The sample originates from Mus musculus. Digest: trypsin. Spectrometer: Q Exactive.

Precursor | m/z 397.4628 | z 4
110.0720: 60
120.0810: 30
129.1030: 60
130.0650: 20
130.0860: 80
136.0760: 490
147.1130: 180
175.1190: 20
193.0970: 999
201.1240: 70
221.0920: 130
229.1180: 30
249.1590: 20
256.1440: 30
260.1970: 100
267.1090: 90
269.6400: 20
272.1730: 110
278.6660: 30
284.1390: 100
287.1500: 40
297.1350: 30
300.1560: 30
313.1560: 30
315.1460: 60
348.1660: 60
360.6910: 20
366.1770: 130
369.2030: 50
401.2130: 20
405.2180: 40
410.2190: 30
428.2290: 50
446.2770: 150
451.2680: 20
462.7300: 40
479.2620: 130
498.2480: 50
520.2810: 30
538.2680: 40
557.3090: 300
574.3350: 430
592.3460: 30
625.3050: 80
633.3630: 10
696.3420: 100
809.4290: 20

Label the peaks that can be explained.
175.1190 y1; 272.1730 y2; 401.2130 y3; 538.2680 y4; 269.6400 y4^2; 625.3050 y5; 313.1560 y5^2; 696.3420 y6; 809.4290 y7; 405.2180 y7^2; 462.7300 y8^2; 498.2480 y9^2; 267.1090 b2; 366.1770 b3; 479.2620 b4; 592.3460 b5; 348.1660 b3-18; 574.3350 b5-18; 451.2680 a4; 300.1560 int(LAD); 110.0720 immonium H

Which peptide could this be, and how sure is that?
HEVILADIASHEPR
Assignment confidence: 0.99

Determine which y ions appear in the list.
y1, y2, y3, y4, y5, y6, y7, y8 and y9.

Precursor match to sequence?
m/z calculated: 397.4626. Resulting error: +0.5 ppm.

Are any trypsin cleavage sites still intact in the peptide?
No, none.